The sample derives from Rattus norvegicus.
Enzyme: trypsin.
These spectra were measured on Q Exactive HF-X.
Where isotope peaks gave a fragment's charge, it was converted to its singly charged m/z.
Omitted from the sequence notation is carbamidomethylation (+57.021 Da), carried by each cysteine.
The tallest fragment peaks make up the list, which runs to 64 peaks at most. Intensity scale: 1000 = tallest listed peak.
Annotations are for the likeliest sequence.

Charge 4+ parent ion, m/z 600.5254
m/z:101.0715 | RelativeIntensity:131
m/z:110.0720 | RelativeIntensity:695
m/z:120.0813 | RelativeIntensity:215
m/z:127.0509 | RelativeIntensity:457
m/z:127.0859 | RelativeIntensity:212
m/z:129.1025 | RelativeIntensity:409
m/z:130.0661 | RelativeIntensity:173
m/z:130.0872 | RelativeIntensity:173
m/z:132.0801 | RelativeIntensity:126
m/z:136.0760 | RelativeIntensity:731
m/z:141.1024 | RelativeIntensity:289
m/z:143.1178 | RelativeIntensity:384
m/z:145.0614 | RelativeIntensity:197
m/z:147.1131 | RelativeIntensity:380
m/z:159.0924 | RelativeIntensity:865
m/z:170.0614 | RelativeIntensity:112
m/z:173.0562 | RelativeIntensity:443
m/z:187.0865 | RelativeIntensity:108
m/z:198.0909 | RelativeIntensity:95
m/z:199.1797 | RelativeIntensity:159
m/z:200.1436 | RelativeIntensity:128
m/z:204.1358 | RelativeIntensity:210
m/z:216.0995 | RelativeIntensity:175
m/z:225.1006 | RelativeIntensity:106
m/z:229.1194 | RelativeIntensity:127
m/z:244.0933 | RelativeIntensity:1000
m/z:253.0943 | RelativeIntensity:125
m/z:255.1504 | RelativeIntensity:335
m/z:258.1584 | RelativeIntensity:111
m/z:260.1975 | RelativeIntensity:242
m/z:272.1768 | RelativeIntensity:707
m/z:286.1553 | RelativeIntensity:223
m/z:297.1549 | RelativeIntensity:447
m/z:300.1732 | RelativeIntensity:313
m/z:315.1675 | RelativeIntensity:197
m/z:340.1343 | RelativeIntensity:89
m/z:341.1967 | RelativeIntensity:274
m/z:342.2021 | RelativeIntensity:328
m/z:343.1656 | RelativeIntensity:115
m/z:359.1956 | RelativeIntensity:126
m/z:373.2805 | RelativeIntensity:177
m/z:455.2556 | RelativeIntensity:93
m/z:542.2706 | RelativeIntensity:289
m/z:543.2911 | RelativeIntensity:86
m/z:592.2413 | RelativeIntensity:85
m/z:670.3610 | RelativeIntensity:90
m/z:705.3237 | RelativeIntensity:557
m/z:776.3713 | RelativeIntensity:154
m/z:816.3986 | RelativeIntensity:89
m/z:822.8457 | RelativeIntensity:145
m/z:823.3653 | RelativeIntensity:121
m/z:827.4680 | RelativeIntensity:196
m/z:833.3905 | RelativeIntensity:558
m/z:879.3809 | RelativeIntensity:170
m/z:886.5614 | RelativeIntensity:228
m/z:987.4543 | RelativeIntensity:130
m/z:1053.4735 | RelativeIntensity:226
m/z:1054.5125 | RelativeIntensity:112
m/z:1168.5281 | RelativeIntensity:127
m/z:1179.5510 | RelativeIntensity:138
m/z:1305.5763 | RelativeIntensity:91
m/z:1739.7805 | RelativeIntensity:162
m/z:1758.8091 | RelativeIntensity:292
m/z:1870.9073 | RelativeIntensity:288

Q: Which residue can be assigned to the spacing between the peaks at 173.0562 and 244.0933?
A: The observed gap, 71.0371, agrees with the residue mass of alanine (A), 71.0371.

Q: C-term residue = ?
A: Residue: lysine (K).

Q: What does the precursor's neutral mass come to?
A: 2398.072 Da = 4 × (m/z − 1.00728).

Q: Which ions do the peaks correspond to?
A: 147.1131 [y1 +K] | 204.1358 [y2 +G] | 341.1967 [y3 +H] | 542.2706 [y5 +SN] | 705.3237 [y6 +Y] | 776.3713 [y7 +A] | 833.3905 [y8 +G] | 1053.4735 [y10 +GY] | 1305.5763 [y12 +HD] | 822.8457 [y15^2+ +SHD] | 879.3809 [y16^2+ +L] | 173.0562 [b2 +GD] | 244.0933 [b3 +A] | 343.1656 [b4 +V] | 129.1025 [y1-18] | 130.0872 [y1-17] | 1739.7805 [y16-18] | 145.0614 [a2] | 216.0995 [a3] | 315.1675 [a4] | 225.1006 [int(SH)] | 253.0943 [int(HD)] | 272.1768 [int(WL-28)] | 286.1553 [int(VW)] | 300.1732 [int(WL)] | 110.0720 [immonium H] | 136.0760 [immonium Y] | 159.0924 [immonium W]

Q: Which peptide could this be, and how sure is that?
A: GDAVWLLSHDHDGYGAYSNHGK (prob. 99%)

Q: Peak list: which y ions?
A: y1, y2, y3, y5, y6, y7, y8, y10, y12, y15 and y16.